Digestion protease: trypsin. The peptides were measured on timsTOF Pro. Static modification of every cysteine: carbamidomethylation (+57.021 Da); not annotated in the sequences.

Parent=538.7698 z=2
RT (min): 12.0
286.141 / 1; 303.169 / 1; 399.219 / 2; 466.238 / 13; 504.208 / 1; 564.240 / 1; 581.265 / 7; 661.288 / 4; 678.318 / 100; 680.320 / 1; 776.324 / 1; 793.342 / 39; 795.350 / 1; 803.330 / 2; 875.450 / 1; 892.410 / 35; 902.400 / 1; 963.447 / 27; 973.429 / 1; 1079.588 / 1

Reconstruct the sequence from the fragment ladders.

Since the precursor at m/z 538.7698 has charge 2+, its neutral mass is 1075.525 Da.

Stepping through the y ions from the C-terminus, beginning from water plus a proton (19.018):
y(n) 466.238: +447.220 = unidentified residues
y(n) 581.265: +115.027 = D
y(n) 678.318: +97.053 = P
y(n) 793.342: +115.024 = D
y(n) 892.410: +99.068 = V
y(n) 963.447: +71.037 = A
Between the last y ion and the whole peptide (MH+): 113.09 = L/I

So far the sequence reads LAVDPD[447.220 Da], with masses in place of the unread parts. Mass does not tell L from I, so L stands for either.

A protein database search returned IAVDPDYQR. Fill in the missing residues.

447.220 Da is YQR, whose residues add up to 447.223.
Its calculated mass is 1075.530 Da, and the precursor gives 1075.525.

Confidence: firm, 99%
Assigned peaks:
mz,ion
399.219,b(4)
466.238,y(3)
504.208,int(PDYQ)
564.240,y(4)-NH3
581.265,y(4)
661.288,y(5)-NH3
678.318,y(5)
793.342,y(6)
892.410,y(7)
963.447,y(8)